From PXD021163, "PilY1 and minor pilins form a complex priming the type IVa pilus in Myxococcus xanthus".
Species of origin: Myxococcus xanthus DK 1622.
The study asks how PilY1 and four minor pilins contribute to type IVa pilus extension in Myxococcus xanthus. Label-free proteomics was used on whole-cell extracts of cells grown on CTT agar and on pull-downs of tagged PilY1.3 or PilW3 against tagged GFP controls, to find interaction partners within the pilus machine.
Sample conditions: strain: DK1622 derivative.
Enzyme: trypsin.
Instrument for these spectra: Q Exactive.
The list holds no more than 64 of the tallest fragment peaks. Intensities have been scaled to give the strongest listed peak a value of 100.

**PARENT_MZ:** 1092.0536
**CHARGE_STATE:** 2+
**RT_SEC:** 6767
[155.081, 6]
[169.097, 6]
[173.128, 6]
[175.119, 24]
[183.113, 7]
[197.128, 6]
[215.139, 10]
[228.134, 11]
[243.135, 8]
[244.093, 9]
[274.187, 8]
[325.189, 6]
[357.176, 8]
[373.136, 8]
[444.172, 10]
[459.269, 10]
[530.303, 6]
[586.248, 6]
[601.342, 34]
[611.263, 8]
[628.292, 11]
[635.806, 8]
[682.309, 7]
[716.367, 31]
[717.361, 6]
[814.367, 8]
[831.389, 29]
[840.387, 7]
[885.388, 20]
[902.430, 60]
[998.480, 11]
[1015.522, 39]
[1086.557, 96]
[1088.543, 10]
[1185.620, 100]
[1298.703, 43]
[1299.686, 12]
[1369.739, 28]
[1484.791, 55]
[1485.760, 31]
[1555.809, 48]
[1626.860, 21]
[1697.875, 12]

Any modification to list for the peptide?
The answer is no.

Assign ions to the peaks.
| m/z | ion |
|---|---|
| 175.119 | y1 |
| 274.187 | y2 |
| 459.269 | y4 |
| 530.303 | y5 |
| 601.342 | y6 |
| 716.367 | y7 |
| 831.389 | y8 |
| 902.430 | y9 |
| 1015.522 | y10 |
| 1086.557 | y11 |
| 1185.620 | y12 |
| 1298.703 | y13 |
| 1369.739 | y14 |
| 1484.791 | y15 |
| 1555.809 | y16 |
| 1626.860 | y17 |
| 1697.875 | y18 |
| 228.134 | b2 |
| 357.176 | b3 |
| 628.292 | b6 |
| 814.367 | b8 |
| 885.388 | b9 |
| 998.480 | b10 |
| 611.263 | b6-NH3 |
| 682.309 | b7-NH3 |
| 244.093 | internal NE |
| 373.136 | internal NEE |
| 444.172 | internal NEEA |

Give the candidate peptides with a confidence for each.
LNEEAAADAIVALADDAAGQVR
Conf.: 99%
Runners-up: none

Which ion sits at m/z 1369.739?
The m/z 1369.739 peak is y14, meaning the last 14 residues (AIVALADDAAGQVR), charge 1+.

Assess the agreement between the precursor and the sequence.
Expected m/z 1092.0506; deviation +2.8 ppm.

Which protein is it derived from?
PBS lyase HEAT-like repeat protein (MXAN_6961, Q1CWZ7), residues 543 to 564.

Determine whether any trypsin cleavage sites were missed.
The peptide contains none.